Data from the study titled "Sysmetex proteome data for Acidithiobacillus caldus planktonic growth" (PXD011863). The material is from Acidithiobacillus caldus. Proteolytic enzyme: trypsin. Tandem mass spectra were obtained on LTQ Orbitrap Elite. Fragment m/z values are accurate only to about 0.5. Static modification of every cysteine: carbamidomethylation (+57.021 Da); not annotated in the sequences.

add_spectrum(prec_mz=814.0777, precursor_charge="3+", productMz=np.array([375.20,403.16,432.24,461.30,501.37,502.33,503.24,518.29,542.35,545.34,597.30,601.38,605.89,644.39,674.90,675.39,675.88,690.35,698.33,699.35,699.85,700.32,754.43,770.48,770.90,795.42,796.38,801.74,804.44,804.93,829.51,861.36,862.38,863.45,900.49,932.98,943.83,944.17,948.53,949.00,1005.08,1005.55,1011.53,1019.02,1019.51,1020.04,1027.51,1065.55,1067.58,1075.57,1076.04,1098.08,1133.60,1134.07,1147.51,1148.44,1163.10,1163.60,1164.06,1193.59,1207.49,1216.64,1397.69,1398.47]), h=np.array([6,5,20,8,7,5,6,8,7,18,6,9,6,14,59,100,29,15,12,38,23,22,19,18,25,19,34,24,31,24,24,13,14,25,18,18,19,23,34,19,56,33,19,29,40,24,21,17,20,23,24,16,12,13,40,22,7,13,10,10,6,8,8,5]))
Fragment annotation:
  375.20 y3
  432.24 y4
  545.34 y5
  644.39 y6
  829.51 y8
  900.49 y9
  1011.53 b9
  605.89 b11^2
  770.90 b14^2
  948.53 b18^2
  1005.08 b19^2
  1098.08 b21^2
  1133.60 b22^2
  698.33 y7-NH3
  862.38 b8-H2O
  1065.55 b10-NH3
  863.45 b16^2 or b8-NH3
Proposed sequence: QRPDIQAAMAQMQAANAVIGEAR (0.99)
Chemical formula: C100H170N34O33S2
Precursor error: +0.1 ppm
Precursor neutral mass: 2439.211 Da
Residues the ladder does not order: Q1-M9, A10-Q11, M12-A14, N16-A17